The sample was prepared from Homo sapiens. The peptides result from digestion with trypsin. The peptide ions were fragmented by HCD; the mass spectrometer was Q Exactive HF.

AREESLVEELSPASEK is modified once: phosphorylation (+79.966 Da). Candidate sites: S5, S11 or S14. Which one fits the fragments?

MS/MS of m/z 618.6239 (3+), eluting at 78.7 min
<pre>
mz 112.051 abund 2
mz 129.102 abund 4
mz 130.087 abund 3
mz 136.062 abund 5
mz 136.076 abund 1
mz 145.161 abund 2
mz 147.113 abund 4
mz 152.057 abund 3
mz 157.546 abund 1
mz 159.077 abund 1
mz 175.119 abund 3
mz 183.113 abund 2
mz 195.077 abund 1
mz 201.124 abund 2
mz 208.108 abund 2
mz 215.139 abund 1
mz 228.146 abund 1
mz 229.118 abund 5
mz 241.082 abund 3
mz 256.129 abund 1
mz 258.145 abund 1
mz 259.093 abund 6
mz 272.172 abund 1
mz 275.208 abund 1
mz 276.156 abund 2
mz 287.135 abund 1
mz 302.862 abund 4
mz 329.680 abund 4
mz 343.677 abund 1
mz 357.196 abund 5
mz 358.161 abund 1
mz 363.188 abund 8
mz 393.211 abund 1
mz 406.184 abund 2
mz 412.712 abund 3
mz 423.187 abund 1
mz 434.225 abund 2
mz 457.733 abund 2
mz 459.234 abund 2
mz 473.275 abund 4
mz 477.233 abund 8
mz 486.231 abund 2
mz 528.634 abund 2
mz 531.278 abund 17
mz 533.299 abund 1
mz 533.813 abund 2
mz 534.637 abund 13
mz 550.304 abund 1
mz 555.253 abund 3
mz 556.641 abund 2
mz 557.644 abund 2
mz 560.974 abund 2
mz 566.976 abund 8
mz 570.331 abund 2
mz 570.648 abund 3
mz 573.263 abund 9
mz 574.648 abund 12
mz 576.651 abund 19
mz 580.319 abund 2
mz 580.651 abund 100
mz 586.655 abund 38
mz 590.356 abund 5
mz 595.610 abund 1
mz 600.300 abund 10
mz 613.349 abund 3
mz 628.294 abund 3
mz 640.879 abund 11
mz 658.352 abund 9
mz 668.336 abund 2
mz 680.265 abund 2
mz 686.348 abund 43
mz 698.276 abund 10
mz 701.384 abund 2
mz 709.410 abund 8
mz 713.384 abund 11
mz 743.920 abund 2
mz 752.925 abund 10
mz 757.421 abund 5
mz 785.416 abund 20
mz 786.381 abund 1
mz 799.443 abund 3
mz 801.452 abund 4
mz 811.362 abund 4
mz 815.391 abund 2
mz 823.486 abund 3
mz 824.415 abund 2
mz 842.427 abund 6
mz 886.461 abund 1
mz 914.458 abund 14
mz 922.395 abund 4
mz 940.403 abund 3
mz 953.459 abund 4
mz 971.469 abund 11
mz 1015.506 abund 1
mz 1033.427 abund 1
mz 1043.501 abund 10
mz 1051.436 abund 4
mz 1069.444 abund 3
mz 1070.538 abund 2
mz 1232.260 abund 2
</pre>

Checked against y3 at 363.188, y4 at 434.225 and y5 at 531.278: S11 fits, no fit for S14. The signal assigned to b6 at 686.348, b7 at 785.416 and b8 at 914.458 is compatible with S11 and not with S5. S11 is the modified position, so the peptide reads AREESLVEELS[+79.9663]PASEK.

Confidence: almost certain
Ion assignments: 129.102 y1-H2O, 130.087 y1-NH3, 147.113 y1, 228.146 b2, 256.129 int. PAS, 258.145 y2-H2O, 276.156 y2, 287.135 b5++, 343.677 b6++, 357.196 y7-H3PO4++, 358.161 int. VEE, 363.188 y3, 393.211 b7++, 406.184 y7++, 434.225 y4, 457.733 b8++, 486.231 b4, 531.278 y5, 555.253 b5-H2O, 573.263 b5, 600.300 y6-H3PO4, 658.352 a6, 668.336 b6-H2O, 680.265 y6-H2O, 686.348 b6, 698.276 y6, 713.384 y7-H3PO4, 757.421 a7, 785.416 b7, 811.362 y7, 842.427 y8-H3PO4, 886.461 a8, 914.458 b8, 922.395 y8-H2O, 940.403 y8, 971.469 y9-H3PO4, 1015.506 a9, 1043.501 b9, 1051.436 y9-H2O, 1069.444 y9, 1070.538 y10-H3PO4